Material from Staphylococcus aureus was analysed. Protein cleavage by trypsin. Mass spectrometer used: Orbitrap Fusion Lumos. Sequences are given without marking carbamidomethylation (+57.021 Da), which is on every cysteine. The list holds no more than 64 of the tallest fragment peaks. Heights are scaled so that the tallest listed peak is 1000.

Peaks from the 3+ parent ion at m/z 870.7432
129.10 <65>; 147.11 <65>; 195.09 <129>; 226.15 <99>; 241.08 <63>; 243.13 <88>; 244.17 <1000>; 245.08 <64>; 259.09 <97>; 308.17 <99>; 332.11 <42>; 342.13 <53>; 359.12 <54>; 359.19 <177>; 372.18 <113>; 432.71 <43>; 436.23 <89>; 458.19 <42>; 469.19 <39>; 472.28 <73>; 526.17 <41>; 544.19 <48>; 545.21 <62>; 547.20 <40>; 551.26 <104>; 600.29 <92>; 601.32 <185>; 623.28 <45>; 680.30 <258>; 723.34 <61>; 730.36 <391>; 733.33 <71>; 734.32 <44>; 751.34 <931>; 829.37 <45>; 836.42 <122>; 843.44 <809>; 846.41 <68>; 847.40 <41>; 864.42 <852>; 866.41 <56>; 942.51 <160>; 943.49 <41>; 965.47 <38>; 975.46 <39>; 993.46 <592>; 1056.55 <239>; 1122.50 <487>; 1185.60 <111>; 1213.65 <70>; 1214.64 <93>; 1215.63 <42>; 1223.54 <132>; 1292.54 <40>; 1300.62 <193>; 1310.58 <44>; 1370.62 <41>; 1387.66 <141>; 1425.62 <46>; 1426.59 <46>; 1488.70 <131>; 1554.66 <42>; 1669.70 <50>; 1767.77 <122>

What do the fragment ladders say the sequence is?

Charge 3+ and m/z 870.7432 put the neutral mass of the precursor at 2609.208 Da.

With water plus a proton (19.018) as the starting point, the y ladder from the C-terminus reads:
y1 147.11: +128.09 = K
y2 244.17: +97.06 = P
y3 359.19: +115.02 = D
y4 472.28: +113.09 = L/I
y5 601.32: +129.04 = E
y6 730.36: +129.04 = E
y7 843.44: +113.08 = L/I
y8 942.51: +99.07 = V
y9 1056.55: +114.04 = N
y10 1185.60: +129.05 = E
y11 1300.62: +115.02 = D
y12 1387.66: +87.04 = S
y13 1488.70: +101.04 = T
Interval from the last y ion to the full peptide (MH+): 1121.52 = a stretch that the mass alone does not identify

The b-ion series, read from the N-terminus, with a start of 1.007 (one proton):
b2 195.09: +194.08 = tentatively G + H, order unknown
b3 308.17: +113.08 = L/I
b4 436.23: +128.06 = Q
b5 551.26: +115.03 = D
b6 680.30: +129.04 = E
b7 751.34: +71.04 = A
b8 864.42: +113.08 = L/I
b9 993.46: +129.04 = E
b10 1122.50: +129.04 = E
b11 1223.54: +101.04 = T
b12 1310.58: +87.04 = S
b13 1425.62: +115.04 = D
b14 1554.66: +129.04 = E
b16 1767.77: +213.11 = tentatively G + R, or N + V, order unknown

Partial sequence: (194.08 Da)LQDEALEETSDENVLEELDPK. I and L are not distinguished.

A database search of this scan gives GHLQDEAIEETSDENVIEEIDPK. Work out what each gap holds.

194.08 = GH (calculated 194.080)
Total: 2609.198 Da calculated, 2609.208 Da from the precursor.

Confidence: near certain
Peak identities:
129.10 y1-H2O
147.11 y1
195.09 b2
226.15 y2-H2O
241.08 EE-H2O internal
243.13 IE internal
244.17 y2
245.08 DE internal
259.09 EE internal
308.17 b3
332.11 SDE internal
359.12 DEN internal
359.19 y3
372.18 IEE internal
432.71 b8^2
436.23 b4
458.19 DENV internal
472.28 y4
551.26 b5
601.32 y5
680.30 b6
723.34 a7
730.36 y6
733.33 b7-H2O
734.32 b7-NH3
751.34 b7
836.42 a8
843.44 y7
846.41 b8-H2O
847.40 b8-NH3
864.42 b8
942.51 y8
965.47 a9
975.46 b9-H2O
993.46 b9
1056.55 y9
1122.50 b10
1185.60 y10
1223.54 b11
1300.62 y11
1310.58 b12
1370.62 y12-NH3
1387.66 y12
1425.62 b13
1488.70 y13
1554.66 b14
1767.77 b16